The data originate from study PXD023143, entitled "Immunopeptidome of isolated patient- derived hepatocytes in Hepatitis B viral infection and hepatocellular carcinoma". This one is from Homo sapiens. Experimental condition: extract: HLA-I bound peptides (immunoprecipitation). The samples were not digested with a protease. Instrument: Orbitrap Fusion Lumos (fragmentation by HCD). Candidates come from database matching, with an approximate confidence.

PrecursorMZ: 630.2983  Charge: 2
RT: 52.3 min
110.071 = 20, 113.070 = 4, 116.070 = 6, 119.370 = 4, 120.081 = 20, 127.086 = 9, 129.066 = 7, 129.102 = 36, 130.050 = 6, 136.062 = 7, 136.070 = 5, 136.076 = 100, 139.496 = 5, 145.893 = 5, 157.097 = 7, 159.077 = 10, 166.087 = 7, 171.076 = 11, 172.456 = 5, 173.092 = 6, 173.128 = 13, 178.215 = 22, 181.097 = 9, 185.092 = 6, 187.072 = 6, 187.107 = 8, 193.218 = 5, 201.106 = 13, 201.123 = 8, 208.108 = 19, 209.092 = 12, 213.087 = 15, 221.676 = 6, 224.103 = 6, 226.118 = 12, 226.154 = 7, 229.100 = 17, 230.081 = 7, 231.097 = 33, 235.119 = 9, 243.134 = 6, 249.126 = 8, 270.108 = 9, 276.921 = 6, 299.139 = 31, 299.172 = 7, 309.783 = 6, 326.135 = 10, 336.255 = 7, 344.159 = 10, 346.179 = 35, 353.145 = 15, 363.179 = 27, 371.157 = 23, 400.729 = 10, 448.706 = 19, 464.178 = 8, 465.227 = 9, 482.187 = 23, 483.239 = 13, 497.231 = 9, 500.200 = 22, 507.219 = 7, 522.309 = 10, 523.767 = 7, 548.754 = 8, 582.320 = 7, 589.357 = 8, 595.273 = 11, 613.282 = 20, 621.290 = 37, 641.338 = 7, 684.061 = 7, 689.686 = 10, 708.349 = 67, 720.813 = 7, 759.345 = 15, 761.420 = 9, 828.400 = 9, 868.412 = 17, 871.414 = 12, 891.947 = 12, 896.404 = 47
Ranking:
  QPYYPQHPMV - 0.99
Modified residues: none
Chemical formula: C59H82N14O15S
Monoisotopic mass: 1258.5805 Da
Error: +1.2 ppm
Intensity explained: 40%
Bonds covered: 6 of 9
Observed mass: 1258.582 Da
Stretches of unproven order: Q1-P2, P5-Q6, M9-V10
Annotation:
249.126: y(2)
346.179: y(3)
483.239: y(4)
708.349: y(6)
871.414: y(7)
226.118: b(2)
465.227: y(4)-H2O
208.108: b(2)-H2O
209.092: b(2)-NH3
759.345: b(6)-H2O
896.404: b(7)-H2O
448.706: b(7)-H2O++
497.231: b(8)-H2O++
621.290: p-H2O++
363.179: int PQH
110.071: H immonium
136.076: Y immonium